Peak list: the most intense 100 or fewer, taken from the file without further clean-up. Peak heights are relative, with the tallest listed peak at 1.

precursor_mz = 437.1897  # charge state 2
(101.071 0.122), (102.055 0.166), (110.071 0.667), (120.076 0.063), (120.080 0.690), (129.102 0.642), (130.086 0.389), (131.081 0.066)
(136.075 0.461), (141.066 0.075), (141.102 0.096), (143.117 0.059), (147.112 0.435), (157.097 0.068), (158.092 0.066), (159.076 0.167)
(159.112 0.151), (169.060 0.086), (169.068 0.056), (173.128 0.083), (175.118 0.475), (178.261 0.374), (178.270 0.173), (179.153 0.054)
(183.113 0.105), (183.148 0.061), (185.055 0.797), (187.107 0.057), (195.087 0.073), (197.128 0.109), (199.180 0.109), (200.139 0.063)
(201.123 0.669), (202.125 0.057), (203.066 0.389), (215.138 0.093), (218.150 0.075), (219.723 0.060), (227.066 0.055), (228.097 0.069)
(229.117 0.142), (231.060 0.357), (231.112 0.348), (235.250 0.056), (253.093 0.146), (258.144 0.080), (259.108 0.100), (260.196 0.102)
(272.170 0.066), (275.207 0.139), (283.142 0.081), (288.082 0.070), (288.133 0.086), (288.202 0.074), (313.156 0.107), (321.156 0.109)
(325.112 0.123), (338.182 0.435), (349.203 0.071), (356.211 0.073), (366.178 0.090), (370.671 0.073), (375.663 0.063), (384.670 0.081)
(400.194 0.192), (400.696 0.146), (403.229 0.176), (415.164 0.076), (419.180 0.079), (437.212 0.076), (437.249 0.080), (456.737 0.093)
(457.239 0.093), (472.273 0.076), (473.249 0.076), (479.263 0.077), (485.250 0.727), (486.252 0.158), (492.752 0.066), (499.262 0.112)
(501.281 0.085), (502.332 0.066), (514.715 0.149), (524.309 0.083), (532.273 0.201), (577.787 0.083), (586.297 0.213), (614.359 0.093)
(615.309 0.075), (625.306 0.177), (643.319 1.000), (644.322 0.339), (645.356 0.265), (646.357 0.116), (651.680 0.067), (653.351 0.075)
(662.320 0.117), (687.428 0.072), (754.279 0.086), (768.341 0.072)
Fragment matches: 175.118: y1, 338.182: y2, 485.250: y3, 586.297: y4, 643.319: y5, 231.060: b2, 288.082: b3, 158.092: y1-NH3, 321.156: y2-NH3, 625.306: y5-H2O, 313.156: y5-H2O^2, 370.671: y6-H2O^2, 203.066: a2, 120.080: F immonium, 136.075: Y immonium, 486.252: y3 isotope, 644.322: y5 isotope
Hits:
1. DDGTFYR (confidence 99%)
Formula: C38H52N10O14; Monoisotopic mass: 872.3664 Da; Intensity explained: 34%; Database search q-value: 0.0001; Measured neutral mass: 872.365 Da

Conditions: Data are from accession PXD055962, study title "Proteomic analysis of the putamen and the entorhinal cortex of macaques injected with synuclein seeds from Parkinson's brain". Digestion protease: trypsin. Acquisition: HCD on Orbitrap Fusion Lumos.